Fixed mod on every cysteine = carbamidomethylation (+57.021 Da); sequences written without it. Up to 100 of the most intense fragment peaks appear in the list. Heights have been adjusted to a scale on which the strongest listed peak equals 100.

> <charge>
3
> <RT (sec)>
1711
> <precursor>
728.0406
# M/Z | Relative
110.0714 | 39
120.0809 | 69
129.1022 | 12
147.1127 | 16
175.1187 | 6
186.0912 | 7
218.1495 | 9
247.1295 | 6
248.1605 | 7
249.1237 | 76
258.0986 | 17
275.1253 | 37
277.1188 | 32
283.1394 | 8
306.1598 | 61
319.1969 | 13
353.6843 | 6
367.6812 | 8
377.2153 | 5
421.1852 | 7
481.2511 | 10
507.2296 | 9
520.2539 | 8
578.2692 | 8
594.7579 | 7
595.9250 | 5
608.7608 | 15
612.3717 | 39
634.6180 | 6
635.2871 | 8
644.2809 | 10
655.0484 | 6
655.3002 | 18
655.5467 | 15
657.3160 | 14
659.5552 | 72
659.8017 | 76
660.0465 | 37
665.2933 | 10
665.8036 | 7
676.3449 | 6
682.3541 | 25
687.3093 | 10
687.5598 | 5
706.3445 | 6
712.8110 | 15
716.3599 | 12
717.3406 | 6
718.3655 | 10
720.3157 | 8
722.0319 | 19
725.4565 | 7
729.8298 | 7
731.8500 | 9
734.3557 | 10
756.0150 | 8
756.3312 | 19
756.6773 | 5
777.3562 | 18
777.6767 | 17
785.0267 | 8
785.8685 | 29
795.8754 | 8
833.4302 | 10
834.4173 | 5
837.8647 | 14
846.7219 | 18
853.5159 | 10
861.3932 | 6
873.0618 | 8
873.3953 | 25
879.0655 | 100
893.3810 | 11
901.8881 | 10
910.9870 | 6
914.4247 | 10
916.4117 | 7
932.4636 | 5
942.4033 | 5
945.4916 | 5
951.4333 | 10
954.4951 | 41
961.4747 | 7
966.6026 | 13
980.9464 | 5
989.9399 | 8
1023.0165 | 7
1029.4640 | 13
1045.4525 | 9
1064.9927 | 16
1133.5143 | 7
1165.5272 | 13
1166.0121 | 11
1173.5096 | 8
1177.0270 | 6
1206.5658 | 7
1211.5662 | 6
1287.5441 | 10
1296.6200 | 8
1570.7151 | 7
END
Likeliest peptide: HHSDGSVSQSGHLQLPPVTAK 99%
Modified residues: none | Theoretical neutral mass: 2181.0927 Da | Explained intensity: 25% | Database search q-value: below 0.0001 | Species: Mus musculus | Measured neutral mass: 2181.100 Da | Residues whose order the peaks leave open: D4-V7, S8-H12, P16-V18
Matched peaks: imm. H = 110.0714, y1-H2O+ = 129.1022, y1+ = 147.1127, y2+ = 218.1495, a2+ = 247.1295, b2+ = 275.1253, y3+ = 319.1969, b12++ = 608.7608, y6+ = 612.3717, b13++ = 665.2933, y20+++ = 682.3541, b7+ = 720.3157, precursor-H2O+++ = 722.0319, y7+ = 725.4565, b15-NH3++ = 777.3562, b15++ = 785.8685, y8+ = 853.5159, y18++ = 910.9870, b18++ = 932.4636, y19-H2O++ = 945.4916, y19++ = 954.4951, y9+ = 966.6026, y20++ = 1023.0165, b15+ = 1570.7151
Probably co-isolated: FEPGQSHAGVVQYSHNQMQEHVDMR, charge 4, m/z 728.58; its peaks: y1+ = 175.1187, b2+ = 277.1188, y2+ = 306.1598, y3+ = 421.1852, y4+ = 520.2539, y5+ = 657.3160, y8+ = 1045.4525, y9+ = 1173.5096

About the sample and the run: The sample was obtained from Mus musculus. The digestion used trypsin. Which instrument and fragmentation? Orbitrap Exploris 480 and HCD.